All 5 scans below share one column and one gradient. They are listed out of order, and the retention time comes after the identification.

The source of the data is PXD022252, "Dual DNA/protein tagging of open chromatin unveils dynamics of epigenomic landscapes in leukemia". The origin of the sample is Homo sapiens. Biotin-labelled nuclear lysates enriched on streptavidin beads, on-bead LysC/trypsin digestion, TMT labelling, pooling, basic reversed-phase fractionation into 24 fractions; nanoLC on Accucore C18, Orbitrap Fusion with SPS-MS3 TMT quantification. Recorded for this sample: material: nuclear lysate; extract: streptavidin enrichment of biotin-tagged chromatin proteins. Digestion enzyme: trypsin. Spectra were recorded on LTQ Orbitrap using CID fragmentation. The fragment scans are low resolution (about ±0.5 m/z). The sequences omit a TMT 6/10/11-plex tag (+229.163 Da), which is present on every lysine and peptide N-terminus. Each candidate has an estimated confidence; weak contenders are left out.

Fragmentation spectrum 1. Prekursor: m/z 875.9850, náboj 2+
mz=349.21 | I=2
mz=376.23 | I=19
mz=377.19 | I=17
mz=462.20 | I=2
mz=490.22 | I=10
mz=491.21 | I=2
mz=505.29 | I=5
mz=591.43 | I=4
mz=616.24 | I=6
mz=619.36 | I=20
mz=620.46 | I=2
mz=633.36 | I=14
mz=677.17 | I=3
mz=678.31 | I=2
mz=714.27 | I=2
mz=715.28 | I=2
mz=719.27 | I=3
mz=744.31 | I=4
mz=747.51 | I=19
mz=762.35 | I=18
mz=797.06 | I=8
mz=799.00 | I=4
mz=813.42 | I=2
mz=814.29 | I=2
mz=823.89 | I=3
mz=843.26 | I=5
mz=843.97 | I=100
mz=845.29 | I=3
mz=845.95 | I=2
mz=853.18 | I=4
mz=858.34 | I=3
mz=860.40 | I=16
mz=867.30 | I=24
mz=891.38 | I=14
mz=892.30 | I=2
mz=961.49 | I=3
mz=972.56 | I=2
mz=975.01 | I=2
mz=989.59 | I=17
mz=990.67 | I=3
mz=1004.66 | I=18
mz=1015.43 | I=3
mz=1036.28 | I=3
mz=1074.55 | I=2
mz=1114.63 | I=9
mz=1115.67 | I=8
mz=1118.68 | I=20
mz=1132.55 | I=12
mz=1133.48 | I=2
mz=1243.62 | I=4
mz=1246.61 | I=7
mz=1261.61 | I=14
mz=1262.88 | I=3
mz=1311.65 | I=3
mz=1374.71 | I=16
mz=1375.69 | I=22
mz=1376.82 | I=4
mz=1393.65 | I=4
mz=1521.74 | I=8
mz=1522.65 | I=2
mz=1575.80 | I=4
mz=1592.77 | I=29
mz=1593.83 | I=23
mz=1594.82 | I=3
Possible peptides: {"FLEQLEEQEK": "secure"}
Interpreted peaks:
mz=349.21 | I=2 | id=a(1)
mz=376.23 | I=19 | id=y(1)
mz=377.19 | I=17 | id=b(1)
mz=462.20 | I=2 | id=a(2)
mz=490.22 | I=10 | id=b(2)
mz=491.21 | I=2 | id=b(2) isotope
mz=505.29 | I=5 | id=y(2)
mz=591.43 | I=4 | id=a(3)
mz=616.24 | I=6 | id=y(3)-NH3
mz=619.36 | I=20 | id=b(3)
mz=620.46 | I=2 | id=b(3) isotope
mz=633.36 | I=14 | id=y(3)
mz=677.17 | I=3 | id=?
mz=678.31 | I=2 | id=?
mz=714.27 | I=2 | id=?
mz=715.28 | I=2 | id=?
mz=719.27 | I=3 | id=?
mz=744.31 | I=4 | id=y(4)-H2O
mz=747.51 | I=19 | id=b(4)
mz=762.35 | I=18 | id=y(4)
mz=797.06 | I=8 | id=?
mz=799.00 | I=4 | id=?
mz=813.42 | I=2 | id=?
mz=814.29 | I=2 | id=?
mz=823.89 | I=3 | id=?
mz=843.26 | I=5 | id=?
mz=843.97 | I=100 | id=?
mz=845.29 | I=3 | id=?
mz=845.95 | I=2 | id=?
mz=853.18 | I=4 | id=?
mz=858.34 | I=3 | id=?
mz=860.40 | I=16 | id=b(5)
mz=867.30 | I=24 | id=?
mz=891.38 | I=14 | id=y(5)
mz=892.30 | I=2 | id=y(5) isotope
mz=961.49 | I=3 | id=a(6)
mz=972.56 | I=2 | id=b(6)-NH3
mz=975.01 | I=2 | id=?
mz=989.59 | I=17 | id=b(6)
mz=990.67 | I=3 | id=b(6) isotope
mz=1004.66 | I=18 | id=y(6)
mz=1015.43 | I=3 | id=?
mz=1036.28 | I=3 | id=?
mz=1074.55 | I=2 | id=?
mz=1114.63 | I=9 | id=y(7)-H2O
mz=1115.67 | I=8 | id=?
mz=1118.68 | I=20 | id=b(7)
mz=1132.55 | I=12 | id=y(7)
mz=1133.48 | I=2 | id=y(7) isotope
mz=1243.62 | I=4 | id=y(8)-H2O
mz=1246.61 | I=7 | id=b(8)
mz=1261.61 | I=14 | id=y(8)
mz=1262.88 | I=3 | id=?
mz=1311.65 | I=3 | id=?
mz=1374.71 | I=16 | id=y(9)
mz=1375.69 | I=22 | id=b(9)
mz=1376.82 | I=4 | id=b(9) isotope
mz=1393.65 | I=4 | id=?
mz=1521.74 | I=8 | id=?
mz=1522.65 | I=2 | id=?
mz=1575.80 | I=4 | id=?
mz=1592.77 | I=29 | id=?
mz=1593.83 | I=23 | id=?
mz=1594.82 | I=3 | id=?
Retention time: 57.3 min

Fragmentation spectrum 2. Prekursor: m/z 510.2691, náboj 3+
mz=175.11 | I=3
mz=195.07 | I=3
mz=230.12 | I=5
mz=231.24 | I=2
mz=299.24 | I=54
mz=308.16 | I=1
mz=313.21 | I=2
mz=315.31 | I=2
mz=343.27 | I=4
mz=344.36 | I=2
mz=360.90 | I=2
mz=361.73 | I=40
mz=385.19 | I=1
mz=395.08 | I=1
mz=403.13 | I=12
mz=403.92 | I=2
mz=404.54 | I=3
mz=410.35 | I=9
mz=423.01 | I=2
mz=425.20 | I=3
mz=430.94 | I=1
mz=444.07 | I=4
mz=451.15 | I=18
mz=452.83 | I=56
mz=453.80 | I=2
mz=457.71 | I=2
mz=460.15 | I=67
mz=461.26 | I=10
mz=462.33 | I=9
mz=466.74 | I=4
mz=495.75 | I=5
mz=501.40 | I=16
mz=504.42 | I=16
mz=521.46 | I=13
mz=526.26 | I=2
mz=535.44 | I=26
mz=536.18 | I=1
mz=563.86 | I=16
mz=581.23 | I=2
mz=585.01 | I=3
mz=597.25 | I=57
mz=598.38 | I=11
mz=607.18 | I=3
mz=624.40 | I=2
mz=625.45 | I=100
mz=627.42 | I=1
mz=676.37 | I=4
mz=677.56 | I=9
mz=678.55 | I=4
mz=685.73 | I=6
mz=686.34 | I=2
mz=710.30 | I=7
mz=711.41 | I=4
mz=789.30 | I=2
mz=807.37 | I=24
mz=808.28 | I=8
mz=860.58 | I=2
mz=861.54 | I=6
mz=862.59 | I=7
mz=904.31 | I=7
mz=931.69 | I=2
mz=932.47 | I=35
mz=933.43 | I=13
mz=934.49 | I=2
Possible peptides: {"MTYPPLHGPMR": "secure"}
Interpreted peaks:
mz=175.11 | I=3 | id=y(1)
mz=195.07 | I=3 | id=?
mz=230.12 | I=5 | id=?
mz=231.24 | I=2 | id=?
mz=299.24 | I=54 | id=y(5)^2+
mz=308.16 | I=1 | id=?
mz=313.21 | I=2 | id=?
mz=315.31 | I=2 | id=?
mz=343.27 | I=4 | id=?
mz=344.36 | I=2 | id=?
mz=360.90 | I=2 | id=?
mz=361.73 | I=40 | id=b(4)^2+
mz=385.19 | I=1 | id=?
mz=395.08 | I=1 | id=?
mz=403.13 | I=12 | id=y(3)
mz=403.92 | I=2 | id=?
mz=404.54 | I=3 | id=?
mz=410.35 | I=9 | id=b(5)^2+
mz=423.01 | I=2 | id=?
mz=425.20 | I=3 | id=?
mz=430.94 | I=1 | id=?
mz=444.07 | I=4 | id=?
mz=451.15 | I=18 | id=?
mz=452.83 | I=56 | id=y(8)^2+
mz=453.80 | I=2 | id=?
mz=457.71 | I=2 | id=?
mz=460.15 | I=67 | id=y(4)
mz=461.26 | I=10 | id=y(4) isotope
mz=462.33 | I=9 | id=?
mz=466.74 | I=4 | id=b(6)^2+
mz=495.75 | I=5 | id=?
mz=501.40 | I=16 | id=?
mz=504.42 | I=16 | id=precursor-H2O^3+
mz=521.46 | I=13 | id=?
mz=526.26 | I=2 | id=?
mz=535.44 | I=26 | id=b(7)^2+
mz=536.18 | I=1 | id=?
mz=563.86 | I=16 | id=b(8)^2+
mz=581.23 | I=2 | id=?
mz=585.01 | I=3 | id=?
mz=597.25 | I=57 | id=y(5) or a(3)
mz=598.38 | I=11 | id=?
mz=607.18 | I=3 | id=b(3)-H2O
mz=624.40 | I=2 | id=?
mz=625.45 | I=100 | id=b(3)
mz=627.42 | I=1 | id=?
mz=676.37 | I=4 | id=?
mz=677.56 | I=9 | id=b(10)^2+
mz=678.55 | I=4 | id=?
mz=685.73 | I=6 | id=?
mz=686.34 | I=2 | id=?
mz=710.30 | I=7 | id=y(6)
mz=711.41 | I=4 | id=y(6) isotope
mz=789.30 | I=2 | id=?
mz=807.37 | I=24 | id=y(7)
mz=808.28 | I=8 | id=y(7) isotope
mz=860.58 | I=2 | id=?
mz=861.54 | I=6 | id=?
mz=862.59 | I=7 | id=?
mz=904.31 | I=7 | id=?
mz=931.69 | I=2 | id=?
mz=932.47 | I=35 | id=b(6)
mz=933.43 | I=13 | id=b(6) isotope
mz=934.49 | I=2 | id=?
Retention time: 23.9 min

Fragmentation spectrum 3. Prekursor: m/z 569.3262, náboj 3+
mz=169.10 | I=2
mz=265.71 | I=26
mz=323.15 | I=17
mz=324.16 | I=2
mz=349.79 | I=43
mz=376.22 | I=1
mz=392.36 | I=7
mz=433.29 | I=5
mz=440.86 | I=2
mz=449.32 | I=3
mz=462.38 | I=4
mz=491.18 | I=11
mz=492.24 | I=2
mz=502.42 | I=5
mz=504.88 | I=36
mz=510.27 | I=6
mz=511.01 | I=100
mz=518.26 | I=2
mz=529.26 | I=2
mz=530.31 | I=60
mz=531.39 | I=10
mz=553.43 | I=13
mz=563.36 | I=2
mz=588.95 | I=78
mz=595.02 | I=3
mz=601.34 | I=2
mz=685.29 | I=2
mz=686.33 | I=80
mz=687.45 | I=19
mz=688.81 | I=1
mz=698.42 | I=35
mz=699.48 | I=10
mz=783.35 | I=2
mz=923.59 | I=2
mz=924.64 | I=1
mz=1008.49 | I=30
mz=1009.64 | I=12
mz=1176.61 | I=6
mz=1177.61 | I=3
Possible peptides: {"NSSPAPPQPAPGK": "secure"}
Interpreted peaks:
mz=169.10 | I=2 | id=?
mz=265.71 | I=26 | id=y(3)^2+
mz=323.15 | I=17 | id=?
mz=324.16 | I=2 | id=?
mz=349.79 | I=43 | id=y(5)^2+
mz=376.22 | I=1 | id=y(1)
mz=392.36 | I=7 | id=b(6)^2+
mz=433.29 | I=5 | id=y(2)
mz=440.86 | I=2 | id=?
mz=449.32 | I=3 | id=?
mz=462.38 | I=4 | id=y(7)^2+
mz=491.18 | I=11 | id=?
mz=492.24 | I=2 | id=?
mz=502.42 | I=5 | id=?
mz=504.88 | I=36 | id=b(8)^2+
mz=510.27 | I=6 | id=?
mz=511.01 | I=100 | id=y(8)^2+
mz=518.26 | I=2 | id=b(3)
mz=529.26 | I=2 | id=?
mz=530.31 | I=60 | id=y(3)
mz=531.39 | I=10 | id=y(3) isotope
mz=553.43 | I=13 | id=b(9)^2+
mz=563.36 | I=2 | id=precursor-H2O^3+
mz=588.95 | I=78 | id=b(10)^2+
mz=595.02 | I=3 | id=y(10)^2+
mz=601.34 | I=2 | id=y(4)
mz=685.29 | I=2 | id=?
mz=686.33 | I=80 | id=b(5)
mz=687.45 | I=19 | id=b(5) isotope
mz=688.81 | I=1 | id=?
mz=698.42 | I=35 | id=y(5)
mz=699.48 | I=10 | id=y(5) isotope
mz=783.35 | I=2 | id=b(6)
mz=923.59 | I=2 | id=y(7)
mz=924.64 | I=1 | id=y(7) isotope
mz=1008.49 | I=30 | id=b(8)
mz=1009.64 | I=12 | id=b(8) isotope
mz=1176.61 | I=6 | id=b(10)
mz=1177.61 | I=3 | id=b(10) isotope
Retention time: 9.9 min

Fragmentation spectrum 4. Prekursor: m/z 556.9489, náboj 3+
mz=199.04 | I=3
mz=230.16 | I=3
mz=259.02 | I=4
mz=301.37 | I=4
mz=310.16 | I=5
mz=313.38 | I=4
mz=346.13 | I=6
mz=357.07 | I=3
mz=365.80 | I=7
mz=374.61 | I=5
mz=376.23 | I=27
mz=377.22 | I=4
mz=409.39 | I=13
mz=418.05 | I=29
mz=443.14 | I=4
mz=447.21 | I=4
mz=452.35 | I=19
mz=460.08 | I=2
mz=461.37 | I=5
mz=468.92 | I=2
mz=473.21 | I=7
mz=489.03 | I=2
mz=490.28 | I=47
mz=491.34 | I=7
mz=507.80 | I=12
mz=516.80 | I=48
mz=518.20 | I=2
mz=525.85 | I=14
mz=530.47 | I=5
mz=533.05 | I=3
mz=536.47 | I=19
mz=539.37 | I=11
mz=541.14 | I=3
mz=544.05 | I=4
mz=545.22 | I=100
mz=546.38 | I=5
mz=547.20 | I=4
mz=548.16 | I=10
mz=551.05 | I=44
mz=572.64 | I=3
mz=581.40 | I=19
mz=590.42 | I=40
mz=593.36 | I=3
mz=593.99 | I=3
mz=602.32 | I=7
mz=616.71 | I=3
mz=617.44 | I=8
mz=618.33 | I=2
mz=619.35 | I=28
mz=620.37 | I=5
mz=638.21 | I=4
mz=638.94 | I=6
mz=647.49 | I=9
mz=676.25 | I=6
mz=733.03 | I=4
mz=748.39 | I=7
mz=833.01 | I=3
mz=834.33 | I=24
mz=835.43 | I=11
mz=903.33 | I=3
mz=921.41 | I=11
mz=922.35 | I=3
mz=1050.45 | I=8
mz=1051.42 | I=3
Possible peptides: {"TSEEGTSEENK": "secure"}
Interpreted peaks:
mz=199.04 | I=3 | id=?
mz=230.16 | I=3 | id=?
mz=259.02 | I=4 | id=?
mz=301.37 | I=4 | id=?
mz=310.16 | I=5 | id=y(3)^2+
mz=313.38 | I=4 | id=?
mz=346.13 | I=6 | id=?
mz=357.07 | I=3 | id=?
mz=365.80 | I=7 | id=?
mz=374.61 | I=5 | id=?
mz=376.23 | I=27 | id=y(1)
mz=377.22 | I=4 | id=y(1) isotope
mz=409.39 | I=13 | id=?
mz=418.05 | I=29 | id=?
mz=443.14 | I=4 | id=?
mz=447.21 | I=4 | id=?
mz=452.35 | I=19 | id=b(7)-H2O^2+
mz=460.08 | I=2 | id=?
mz=461.37 | I=5 | id=b(7)^2+
mz=468.92 | I=2 | id=y(6)^2+
mz=473.21 | I=7 | id=y(2)-NH3
mz=489.03 | I=2 | id=?
mz=490.28 | I=47 | id=y(2)
mz=491.34 | I=7 | id=y(2) isotope
mz=507.80 | I=12 | id=?
mz=516.80 | I=48 | id=b(8)-H2O^2+
mz=518.20 | I=2 | id=?
mz=525.85 | I=14 | id=b(8)^2+
mz=530.47 | I=5 | id=?
mz=533.05 | I=3 | id=?
mz=536.47 | I=19 | id=?
mz=539.37 | I=11 | id=?
mz=541.14 | I=3 | id=?
mz=544.05 | I=4 | id=?
mz=545.22 | I=100 | id=?
mz=546.38 | I=5 | id=?
mz=547.20 | I=4 | id=?
mz=548.16 | I=10 | id=?
mz=551.05 | I=44 | id=precursor-H2O^3+
mz=572.64 | I=3 | id=?
mz=581.40 | I=19 | id=b(9)-H2O^2+
mz=590.42 | I=40 | id=b(9)^2+
mz=593.36 | I=3 | id=?
mz=593.99 | I=3 | id=?
mz=602.32 | I=7 | id=y(3)-NH3
mz=616.71 | I=3 | id=?
mz=617.44 | I=8 | id=y(9)-H2O^2+
mz=618.33 | I=2 | id=?
mz=619.35 | I=28 | id=y(3)
mz=620.37 | I=5 | id=y(3) isotope
mz=638.21 | I=4 | id=?
mz=638.94 | I=6 | id=?
mz=647.49 | I=9 | id=b(10)^2+
mz=676.25 | I=6 | id=b(4)
mz=733.03 | I=4 | id=?
mz=748.39 | I=7 | id=y(4)
mz=833.01 | I=3 | id=?
mz=834.33 | I=24 | id=b(6)
mz=835.43 | I=11 | id=?
mz=903.33 | I=3 | id=?
mz=921.41 | I=11 | id=b(7)
mz=922.35 | I=3 | id=b(7) isotope
mz=1050.45 | I=8 | id=b(8)
mz=1051.42 | I=3 | id=b(8) isotope
Retention time: 4.8 min

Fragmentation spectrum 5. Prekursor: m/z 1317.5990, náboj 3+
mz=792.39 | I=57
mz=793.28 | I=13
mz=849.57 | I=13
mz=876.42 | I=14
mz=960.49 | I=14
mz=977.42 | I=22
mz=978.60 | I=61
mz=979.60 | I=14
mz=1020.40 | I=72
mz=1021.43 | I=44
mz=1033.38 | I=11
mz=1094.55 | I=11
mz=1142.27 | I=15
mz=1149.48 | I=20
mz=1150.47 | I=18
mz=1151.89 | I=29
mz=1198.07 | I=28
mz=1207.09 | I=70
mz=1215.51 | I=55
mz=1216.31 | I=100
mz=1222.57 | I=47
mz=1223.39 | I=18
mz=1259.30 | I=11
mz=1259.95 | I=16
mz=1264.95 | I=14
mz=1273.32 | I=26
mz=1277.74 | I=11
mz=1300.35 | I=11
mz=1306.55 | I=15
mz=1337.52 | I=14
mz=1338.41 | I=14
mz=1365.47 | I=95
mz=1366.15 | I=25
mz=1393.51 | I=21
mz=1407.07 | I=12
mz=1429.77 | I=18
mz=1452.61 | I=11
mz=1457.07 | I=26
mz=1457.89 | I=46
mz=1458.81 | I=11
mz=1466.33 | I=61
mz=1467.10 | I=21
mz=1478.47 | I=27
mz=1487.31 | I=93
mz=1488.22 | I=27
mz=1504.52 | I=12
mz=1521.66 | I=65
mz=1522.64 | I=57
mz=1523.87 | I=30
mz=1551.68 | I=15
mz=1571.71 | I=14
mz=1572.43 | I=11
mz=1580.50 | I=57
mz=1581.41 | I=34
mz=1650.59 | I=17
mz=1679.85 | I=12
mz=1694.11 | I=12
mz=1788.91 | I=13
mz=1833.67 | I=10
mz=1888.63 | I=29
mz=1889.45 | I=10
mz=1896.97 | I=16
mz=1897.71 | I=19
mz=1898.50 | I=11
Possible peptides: {"GGTMTDLDEQEDESMETTGKDEDENSTGNK": "secure"}
Interpreted peaks:
mz=792.39 | I=57 | id=b(6)
mz=793.28 | I=13 | id=b(6) isotope
mz=849.57 | I=13 | id=y(6)
mz=876.42 | I=14 | id=y(12)^2+
mz=960.49 | I=14 | id=y(7)-H2O
mz=977.42 | I=22 | id=?
mz=978.60 | I=61 | id=y(7)
mz=979.60 | I=14 | id=y(7) isotope
mz=1020.40 | I=72 | id=b(8)
mz=1021.43 | I=44 | id=b(8) isotope
mz=1033.38 | I=11 | id=?
mz=1094.55 | I=11 | id=?
mz=1142.27 | I=15 | id=?
mz=1149.48 | I=20 | id=b(9)
mz=1150.47 | I=18 | id=b(9) isotope
mz=1151.89 | I=29 | id=?
mz=1198.07 | I=28 | id=?
mz=1207.09 | I=70 | id=?
mz=1215.51 | I=55 | id=y(18)^2+
mz=1216.31 | I=100 | id=?
mz=1222.57 | I=47 | id=y(9)
mz=1223.39 | I=18 | id=y(9) isotope
mz=1259.30 | I=11 | id=?
mz=1259.95 | I=16 | id=?
mz=1264.95 | I=14 | id=?
mz=1273.32 | I=26 | id=y(19)^2+
mz=1277.74 | I=11 | id=?
mz=1300.35 | I=11 | id=?
mz=1306.55 | I=15 | id=?
mz=1337.52 | I=14 | id=y(10) or y(20)^2+
mz=1338.41 | I=14 | id=?
mz=1365.47 | I=95 | id=b(21)^2+
mz=1366.15 | I=25 | id=?
mz=1393.51 | I=21 | id=?
mz=1407.07 | I=12 | id=?
mz=1429.77 | I=18 | id=b(22)^2+
mz=1452.61 | I=11 | id=?
mz=1457.07 | I=26 | id=?
mz=1457.89 | I=46 | id=?
mz=1458.81 | I=11 | id=?
mz=1466.33 | I=61 | id=y(22)^2+
mz=1467.10 | I=21 | id=?
mz=1478.47 | I=27 | id=?
mz=1487.31 | I=93 | id=b(23)^2+
mz=1488.22 | I=27 | id=?
mz=1504.52 | I=12 | id=?
mz=1521.66 | I=65 | id=b(12)
mz=1522.64 | I=57 | id=b(12) isotope
mz=1523.87 | I=30 | id=?
mz=1551.68 | I=15 | id=b(24)^2+
mz=1571.71 | I=14 | id=?
mz=1572.43 | I=11 | id=?
mz=1580.50 | I=57 | id=y(24)^2+
mz=1581.41 | I=34 | id=?
mz=1650.59 | I=17 | id=b(13)
mz=1679.85 | I=12 | id=?
mz=1694.11 | I=12 | id=?
mz=1788.91 | I=13 | id=?
mz=1833.67 | I=10 | id=?
mz=1888.63 | I=29 | id=?
mz=1889.45 | I=10 | id=?
mz=1896.97 | I=16 | id=?
mz=1897.71 | I=19 | id=?
mz=1898.50 | I=11 | id=?
Retention time: 29.3 min